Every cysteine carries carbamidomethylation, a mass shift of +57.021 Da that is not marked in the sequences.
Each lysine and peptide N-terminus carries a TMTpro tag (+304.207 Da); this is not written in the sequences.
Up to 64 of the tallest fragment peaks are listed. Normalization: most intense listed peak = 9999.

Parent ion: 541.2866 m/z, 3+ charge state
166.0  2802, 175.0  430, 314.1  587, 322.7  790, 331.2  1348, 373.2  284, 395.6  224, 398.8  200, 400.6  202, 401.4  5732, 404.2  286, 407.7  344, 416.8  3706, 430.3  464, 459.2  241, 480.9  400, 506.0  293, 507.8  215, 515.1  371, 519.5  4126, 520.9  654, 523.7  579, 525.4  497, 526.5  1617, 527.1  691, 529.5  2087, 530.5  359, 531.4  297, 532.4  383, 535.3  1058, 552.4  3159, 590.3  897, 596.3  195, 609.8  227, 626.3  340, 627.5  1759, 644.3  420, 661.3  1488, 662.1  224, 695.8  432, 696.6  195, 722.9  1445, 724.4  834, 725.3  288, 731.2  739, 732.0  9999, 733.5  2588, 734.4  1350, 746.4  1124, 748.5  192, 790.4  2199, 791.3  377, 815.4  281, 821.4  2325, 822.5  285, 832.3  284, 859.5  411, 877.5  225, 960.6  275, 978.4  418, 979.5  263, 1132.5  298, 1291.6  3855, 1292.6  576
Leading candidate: VDAAESTPTDRR
Reliability: very strong
Alternatives: -
Mods: only the fixed ones
Precursor mass error: -0.8 ppm
Explained intensity: 43%
Bond coverage: 9 of 11
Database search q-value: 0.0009
Source protein: Band 4.1-like protein 3 (Epb41l3, Q9WV92)
Protein positions: 719-730
Protein's organism: Mus musculus
Neutral mass: 1620.838 Da
Peptide ends: one end was not made by the enzyme
Order taken from the database: P8-D10
Annotated peaks: 166.0 = y_2^2+ | 175.0 = y_1 | 314.1 = y_2-NH3 | 322.7 = y_5^2+ | 331.2 = y_2 | 373.2 = y_6^2+ | 404.2 = b_1 | 407.7 = y_7-H2O^2+ | 416.8 = y_7^2+ | 430.3 = b_6-H2O^2+ | 507.8 = y_9-H2O^2+ | 529.5 = b_8-H2O^2+ | 535.3 = precursor-H2O^3+ | 552.4 = y_10^2+ | 590.3 = b_3 | 609.8 = y_11^2+ | 626.3 = y_5-H2O | 644.3 = y_5 | 661.3 = b_4 | 724.4 = b_11^2+ | 790.4 = b_5 | 791.3 = b_5 13C | 815.4 = y_7-NH3 | 832.3 = y_7 | 859.5 = b_6-H2O | 877.5 = b_6 | 978.4 = b_7 | 979.5 = b_7 13C | 1291.6 = b_10 | 1292.6 = b_10 13C

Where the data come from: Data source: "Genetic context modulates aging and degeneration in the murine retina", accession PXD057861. Sample from Mus musculus. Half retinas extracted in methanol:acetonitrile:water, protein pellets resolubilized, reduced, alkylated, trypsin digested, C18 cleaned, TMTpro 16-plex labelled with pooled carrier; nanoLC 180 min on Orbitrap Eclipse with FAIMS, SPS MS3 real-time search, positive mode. Sample details: material: retina; mixed conditions: nine mouse strains at 4, 12 and 18 months, both sexes, plus pooled carrier channel. Digestion enzyme: trypsin. Measured on Orbitrap Eclipse (CID). The fragment scans are low resolution (about ±0.5 m/z).